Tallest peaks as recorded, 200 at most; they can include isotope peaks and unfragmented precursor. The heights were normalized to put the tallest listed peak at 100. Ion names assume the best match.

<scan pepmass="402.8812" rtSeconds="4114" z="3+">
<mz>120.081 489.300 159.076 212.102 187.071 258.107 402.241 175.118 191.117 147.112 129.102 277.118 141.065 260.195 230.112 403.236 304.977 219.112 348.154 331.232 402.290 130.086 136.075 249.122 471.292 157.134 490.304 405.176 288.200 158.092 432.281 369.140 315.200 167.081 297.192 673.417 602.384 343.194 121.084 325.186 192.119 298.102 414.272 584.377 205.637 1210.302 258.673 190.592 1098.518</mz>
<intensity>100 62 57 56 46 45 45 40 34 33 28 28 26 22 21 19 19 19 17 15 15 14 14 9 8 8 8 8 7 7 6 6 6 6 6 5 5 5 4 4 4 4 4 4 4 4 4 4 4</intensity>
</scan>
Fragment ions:
* 147.112 = y_1 +K
* 260.195 = y_2 +L
* 331.232 = y_3 +A
* 432.281 = y_4 +T
* 489.300 = y_5 +G
* 602.384 = y_6 +L
* 673.417 = y_7 +A
* 187.071 = b_2 +DA
* 258.107 = b_3 +A
* 405.176 = b_4 +F
* 129.102 = y_1-H2O
* 130.086 = y_1-NH3
* 414.272 = y_4-H2O
* 471.292 = y_5-H2O
* 584.377 = y_6-H2O
* 159.076 = a_2
* 230.112 = a_3
* 191.117 = internal AF-CO
* 219.112 = internal AF
* 249.122 = internal FE-CO
* 277.118 = internal FE
* 343.194 = internal ALGT
* 348.154 = internal AFE
* 120.081 = immonium F
* 121.084 = immonium F isotope
* 192.119 = internal AF-CO isotope
* 490.304 = y_5 isotope
Putative IDs:
* DAAFEALGTALK, firm
Modifications: none
Molecular formula: C54H87N13O18
Mass error: -6.1 ppm
Matched intensity: 67%
Bond coverage: 10 of 11
Protein: Cytoskeleton-associated protein 5 (Ckap5, A2AGT5)
Protein positions: 457-468
Neutral mass: 1205.622 Da
Order not shown by the fragments: D1-A2

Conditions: This sample is of Mus musculus origin. Digestion: trypsin. Instrument used: Q Exactive HF. Fragmentation used: HCD.